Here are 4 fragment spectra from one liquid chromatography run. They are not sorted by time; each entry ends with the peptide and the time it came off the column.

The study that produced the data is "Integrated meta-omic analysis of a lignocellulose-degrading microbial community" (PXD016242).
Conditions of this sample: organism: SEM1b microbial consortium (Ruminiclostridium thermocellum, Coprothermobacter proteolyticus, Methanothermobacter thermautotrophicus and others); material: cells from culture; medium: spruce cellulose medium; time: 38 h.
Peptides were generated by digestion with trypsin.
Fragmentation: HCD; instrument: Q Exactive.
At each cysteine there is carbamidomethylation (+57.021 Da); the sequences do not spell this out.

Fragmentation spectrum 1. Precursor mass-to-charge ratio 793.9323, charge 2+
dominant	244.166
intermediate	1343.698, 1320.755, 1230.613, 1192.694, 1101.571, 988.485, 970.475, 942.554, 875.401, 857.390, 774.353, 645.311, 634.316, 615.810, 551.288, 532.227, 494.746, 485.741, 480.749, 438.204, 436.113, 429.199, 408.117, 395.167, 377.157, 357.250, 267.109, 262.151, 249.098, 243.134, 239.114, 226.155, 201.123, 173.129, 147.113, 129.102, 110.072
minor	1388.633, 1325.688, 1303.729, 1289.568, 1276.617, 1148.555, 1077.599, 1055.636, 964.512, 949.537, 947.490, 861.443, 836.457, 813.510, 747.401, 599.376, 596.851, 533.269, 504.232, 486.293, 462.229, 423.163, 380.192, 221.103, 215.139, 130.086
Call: HEQHLETILELPK 99%
Peaks accounted for: 244.166 [y2]; 267.109 [b2]; 1230.613 [b10]; 110.072 [immonium H]; 226.155 [y2-H2O]; 615.810 [b10^2+]; 1343.698 [b11]; 377.157 [b3-H2O]; 438.204 [b7^2+]; 147.113 [y1]; 357.250 [y3]; 129.102 [y1-H2O]; 494.746 [b8^2+]; 988.485 [b8]; 239.114 [a2]; 551.288 [b9^2+]; 485.741 [b8-H2O^2+]; 249.098 [b2-H2O]; 645.311 [b5]; 1101.571 [b9]; 429.199 [b7-H2O^2+]; 970.475 [b8-H2O]; 875.401 [b7]; 395.167 [b3]; 532.227 [b4]; 774.353 [b6]; 1192.694 [y10]; 1320.755 [y11]; 857.390 [b7-H2O]; 243.134 [internal LE]; 942.554 [y8]; 1055.636 [y9]; 599.376 [y5]; 504.232 [a4]; 486.293 [y4]; 380.192 [internal HLE]; 130.086 [y1-NH3]; 215.139 [internal TI]; 1325.688 [b11-H2O]; 813.510 [y7]; 596.851 [y10^2+]; 1303.729 [y11-NH3]
Recorded at 24.8 min

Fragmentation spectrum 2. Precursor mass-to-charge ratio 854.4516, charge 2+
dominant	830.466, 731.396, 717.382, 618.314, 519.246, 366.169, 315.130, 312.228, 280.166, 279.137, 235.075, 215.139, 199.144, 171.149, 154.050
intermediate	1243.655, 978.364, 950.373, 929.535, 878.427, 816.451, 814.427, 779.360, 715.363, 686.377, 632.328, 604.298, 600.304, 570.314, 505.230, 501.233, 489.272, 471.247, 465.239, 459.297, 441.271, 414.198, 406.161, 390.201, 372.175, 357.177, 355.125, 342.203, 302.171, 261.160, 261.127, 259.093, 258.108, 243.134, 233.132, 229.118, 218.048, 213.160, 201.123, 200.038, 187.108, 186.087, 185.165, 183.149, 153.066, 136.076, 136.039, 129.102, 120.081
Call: VVIEEFLVGQEVSM[+15.9949]L 99%
Peaks accounted for: 366.169 [y3]; 199.144 [b2]; 717.382 [b6]; 279.137 [y2]; 171.149 [a2]; 830.466 [b7]; 215.139 [y2-CH4SO]; 315.130 [internal GQE]; 312.228 [b3]; 519.246 [internal IEEF]; 372.175 [internal IEE]; 570.314 [b5]; 302.171 [y3-CH4SO]; 929.535 [b8]; 414.198 [internal VGQE]; 120.081 [immonium F]; 441.271 [b4]; 406.161 [internal EEF]; 779.360 [y7]; 465.239 [y4]; 471.247 [internal VIEE]; 390.201 [internal EFL]; 489.272 [internal EFLV]; 715.363 [y7-CH4SO]; 1243.655 [b11]; 814.427 [y8-CH4SO]; 878.427 [y8]; 342.203 [internal VIE]; 261.127 [y2-H2O]; 357.177 [internal QEV]
Recorded at 65.3 min

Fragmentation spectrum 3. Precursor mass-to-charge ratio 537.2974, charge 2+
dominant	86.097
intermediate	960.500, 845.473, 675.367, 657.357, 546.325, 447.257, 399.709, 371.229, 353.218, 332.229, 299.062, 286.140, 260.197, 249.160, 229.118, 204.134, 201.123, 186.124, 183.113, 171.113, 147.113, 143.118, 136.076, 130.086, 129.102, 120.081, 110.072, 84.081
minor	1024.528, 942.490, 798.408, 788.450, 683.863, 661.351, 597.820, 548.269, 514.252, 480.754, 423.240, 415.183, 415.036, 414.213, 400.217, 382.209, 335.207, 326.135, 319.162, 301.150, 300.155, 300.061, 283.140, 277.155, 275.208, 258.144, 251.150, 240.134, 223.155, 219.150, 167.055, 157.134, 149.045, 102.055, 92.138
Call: LN[+0.9840]GIEVDGKK 99%
Peaks accounted for: 86.097 [immonium L/I]; 675.367 [y6]; 129.102 [y1-H2O]; 845.473 [y8]; 229.118 [b2]; 201.123 [a2]; 286.140 [b3]; 960.500 [y9]; 143.118 [internal GI-CO]; 332.229 [y3]; 147.113 [y1]; 84.081 [immonium K-NH3]; 186.124 [internal GK]; 546.325 [y5]; 447.257 [y4]; 171.113 [internal GI]; 657.357 [y6-H2O]; 130.086 [y1-NH3]; 423.240 [y8^2+]; 788.450 [y7]; 301.150 [internal DGK]; 300.155 [internal GIE]; 480.754 [y9^2+]; 415.183 [internal N[+0.9840]GIE]; 275.208 [y2]; 258.144 [a3]; 942.490 [y9-H2O]; 102.055 [immonium E]; 400.217 [internal VDGK]
Recorded at 14.5 min

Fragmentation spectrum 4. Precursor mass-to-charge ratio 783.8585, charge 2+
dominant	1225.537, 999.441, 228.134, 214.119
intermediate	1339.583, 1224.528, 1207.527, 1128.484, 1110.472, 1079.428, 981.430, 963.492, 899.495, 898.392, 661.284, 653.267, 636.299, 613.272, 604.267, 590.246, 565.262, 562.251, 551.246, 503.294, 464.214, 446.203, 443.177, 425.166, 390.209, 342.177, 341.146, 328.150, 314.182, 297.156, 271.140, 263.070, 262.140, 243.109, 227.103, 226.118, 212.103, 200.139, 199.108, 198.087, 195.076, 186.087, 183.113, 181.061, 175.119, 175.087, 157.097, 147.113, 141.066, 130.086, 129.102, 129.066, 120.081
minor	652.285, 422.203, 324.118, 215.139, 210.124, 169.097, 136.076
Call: AGVNPETDFATW[+15.9949]DK 90%
Peaks accounted for: 1225.537 [y10]; 228.134 [b3]; 214.119 [internal VN]; 999.441 [y8]; 613.272 [y10^2+]; 342.177 [b4]; 262.140 [y2]; 565.262 [y4]; 227.103 [internal PE]; 129.102 [y1-H2O]; 271.140 [internal GVN]; 120.081 [immonium F]; 636.299 [y5]; 1207.527 [y10-H2O]; 604.267 [y10-H2O^2+]; 464.214 [y3]; 1128.484 [y9]; 898.392 [y7]; 199.108 [internal PE-CO]; 443.177 [internal PETD]; 147.113 [y1]; 1339.583 [y11]; 661.284 [y11-H2O^2+]; 212.103 [internal NP]; 328.150 [internal PET]; 1110.472 [y9-H2O]; 157.097 [internal GV]; 446.203 [y3-H2O]; 314.182 [a4]; 129.066 [b2]; 200.139 [a3]; 130.086 [y1-NH3]; 981.430 [y8-H2O]; 590.246 [internal PETDF]; 341.146 [internal NPE]; 551.246 [b6-NH3]; 210.124 [b3-H2O]; 422.203 [b5-NH3]
Recorded at 32.6 min